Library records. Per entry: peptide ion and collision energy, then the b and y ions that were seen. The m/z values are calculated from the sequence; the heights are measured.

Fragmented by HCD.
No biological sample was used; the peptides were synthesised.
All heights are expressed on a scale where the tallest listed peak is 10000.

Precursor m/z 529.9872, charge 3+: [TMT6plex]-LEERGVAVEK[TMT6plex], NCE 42
302.697, 100 <y3(2+)>
343.254, 3201 <b1>
376.276, 7700 <y1>
379.224, 3000 <b4(2+)>
407.735, 1100 <b5(2+)>
457.269, 800 <b6(2+)>
472.297, 5200 <b2>
492.787, 1899 <b7(2+)>
494.311, 2200 <y7(2+)>
505.318, 10000 <y2>
542.322, 1300 <b8(2+)>
558.832, 4399 <y8(2+)>
601.339, 2800 <b3>
604.387, 5000 <y3>
606.843, 1899 <b9(2+)>
623.354, 1000 <y9(2+)>
675.424, 5698 <y4>
757.441, 200 <b4>
774.492, 600 <y5>
814.462, 200 <b5>
831.514, 2500 <y6>
984.568, 300 <b7>
1083.636, 300 <b8>
1212.679, 400 <b9>

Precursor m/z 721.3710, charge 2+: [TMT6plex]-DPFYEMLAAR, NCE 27
175.119, 1500 <y1>
317.193, 200 <y3>
345.197, 9702 <b1>
430.277, 200 <y4>
549.276, 300 <y9(2+)>
561.318, 1600 <y5>
589.318, 300 <b3>
690.360, 400 <y6>
752.382, 500 <b4>
853.424, 500 <y7>
881.424, 2100 <b5>
1000.492, 400 <y8>
1012.465, 1500 <b6>
1097.545, 10000 <y9>
1125.549, 800 <b7>
1196.586, 1100 <b8>
1267.623, 1000 <b9>

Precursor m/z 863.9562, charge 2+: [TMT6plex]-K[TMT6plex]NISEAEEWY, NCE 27
182.081, 300 <y1>
368.160, 700 <y2>
515.818, 900 <b5(2+)>
551.337, 800 <b6(2+)>
587.428, 200 <b1>
615.858, 2400 <b7(2+)>
680.380, 10000 <b8(2+)>
773.419, 3899 <b9(2+)>
814.555, 200 <b3>
901.587, 100 <b4>
1030.630, 300 <b5>
1101.667, 200 <b6>
1230.709, 400 <b7>
1359.752, 800 <b8>

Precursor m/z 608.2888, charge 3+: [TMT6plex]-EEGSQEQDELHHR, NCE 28
175.119, 7500 <y1>
225.122, 3999 <y3(2+)>
281.664, 2000 <y4(2+)>
312.178, 9800 <y2>
346.185, 2100 <y5(2+)>
359.213, 1600 <b1>
403.699, 1400 <y6(2+)>
449.237, 7900 <y3>
467.728, 1400 <y7(2+)>
488.255, 2400 <b2>
532.249, 1100 <y8(2+)>
545.277, 6099 <b3>
562.321, 4800 <y4>
596.279, 1100 <y9(2+)>
632.309, 9600 <b4>
639.795, 200 <y10(2+)>
668.305, 400 <y11(2+)>
691.363, 4600 <y5>
732.827, 400 <y12(2+)>
756.344, 2700 <b11(2+)>
760.367, 9902 <b5>
806.390, 10000 <y6>
824.874, 1700 <b12(2+)>
889.410, 7300 <b6>
934.449, 5298 <y7>
1017.469, 1500 <b7>
1063.492, 3401 <y8>
1132.496, 3000 <b8>
1261.538, 3401 <b9>
1374.622, 3201 <b10>
1511.681, 200 <b11>

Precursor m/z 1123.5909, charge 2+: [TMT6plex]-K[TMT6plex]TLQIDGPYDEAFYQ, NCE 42
147.076, 8918 <y1>
310.140, 5132 <y2>
587.428, 7836 <b1>
607.879, 10000 <b7(2+)>
656.405, 2162 <b8(2+)>
688.476, 4594 <b2>
737.937, 1081 <b9(2+)>
795.451, 7566 <b10(2+)>
801.560, 3783 <b3>
859.972, 1351 <b11(2+)>
929.618, 7836 <b4>
1042.703, 1351 <b5>
1157.729, 5132 <b6>
1214.751, 1891 <b7>

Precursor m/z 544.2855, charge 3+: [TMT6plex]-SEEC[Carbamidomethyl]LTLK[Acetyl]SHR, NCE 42
156.593, 200 <y2(2+)>
175.119, 4600 <y1>
200.109, 200 <y3(2+)>
285.161, 500 <y4(2+)>
312.178, 1500 <y2>
317.202, 1300 <b1>
341.703, 300 <y5(2+)>
399.210, 3999 <y3>
446.245, 5000 <b2>
569.315, 6099 <y4>
575.287, 10000 <b3>
593.306, 300 <y9(2+)>
682.399, 5098 <y5>
735.318, 7402 <b4>
783.447, 5098 <y6>
848.402, 1400 <b5>
896.531, 1000 <y7>
949.450, 900 <b6>
1062.534, 200 <b7>

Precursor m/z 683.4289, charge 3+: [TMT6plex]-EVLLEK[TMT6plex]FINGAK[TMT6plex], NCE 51
359.213, 10000 <b1>
376.276, 2900 <y1>
447.313, 600 <y2>
458.281, 6602 <b2>
504.334, 1600 <y3>
571.365, 5498 <b3>
585.879, 400 <b6(2+)>
618.377, 1400 <y4>
659.413, 200 <b7(2+)>
684.449, 2200 <b4>
731.461, 500 <y5>
813.492, 1899 <b5>
878.530, 500 <y6>

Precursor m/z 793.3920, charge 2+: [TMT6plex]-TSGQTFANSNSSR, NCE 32
175.119, 6802 <y1>
262.151, 1400 <y2>
331.218, 7500 <b1>
349.183, 1600 <y3>
418.250, 2800 <b2>
475.271, 2000 <b3>
550.258, 2400 <y5>
603.330, 5200 <b4>
664.301, 1300 <y6>
704.378, 5698 <b5>
735.338, 1801 <y7>
851.446, 5801 <b6>
882.406, 3101 <y8>
922.483, 5000 <b7>
983.454, 5000 <y9>
1036.526, 4199 <b8>
1168.534, 3899 <y11>
1255.566, 10000 <y12>
1324.633, 1600 <b11>
1411.665, 2500 <b12>

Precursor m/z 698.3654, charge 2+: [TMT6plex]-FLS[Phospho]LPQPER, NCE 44
175.119, 10000 <y1>
304.162, 200 <y2>
377.239, 8599 <b1>
401.214, 4399 <y3>
490.323, 3501 <b2>
529.273, 500 <y4>
626.326, 4700 <y5>
739.410, 1899 <y6>

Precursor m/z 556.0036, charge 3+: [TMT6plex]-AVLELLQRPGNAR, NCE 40
175.119, 3601 <y1>
246.156, 600 <y2>
257.640, 700 <y5(2+)>
301.207, 2300 <b1>
335.691, 300 <y6(2+)>
360.199, 200 <y3>
399.720, 400 <y7(2+)>
400.276, 3899 <b2>
417.220, 700 <y4>
456.262, 400 <y8(2+)>
512.804, 2800 <y9(2+)>
513.360, 3501 <b3>
514.273, 7998 <y5>
576.869, 700 <b8(2+)>
633.867, 1100 <y11(2+)>
642.402, 10000 <b4>
653.906, 200 <b10(2+)>
670.374, 100 <y6>
683.402, 1100 <y12(2+)>
710.927, 1100 <b11(2+)>
746.446, 700 <b12(2+)>
798.433, 200 <y7>
868.570, 1000 <b6>
911.517, 100 <y8>
996.629, 400 <b7>
1024.601, 100 <y9>
1153.644, 100 <y10>
1266.728, 100 <y11>

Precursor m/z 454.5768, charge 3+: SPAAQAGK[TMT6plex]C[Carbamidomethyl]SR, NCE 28
175.119, 200 <y1>
185.092, 1300 <b2>
256.129, 1400 <b3>
327.166, 700 <b4>
418.734, 1500 <y5(2+)>
454.253, 3101 <y6(2+)>
518.282, 3701 <y7(2+)>
553.801, 6699 <y8(2+)>
589.319, 10000 <y9(2+)>
594.306, 300 <b10(2+)>
637.845, 800 <y10(2+)>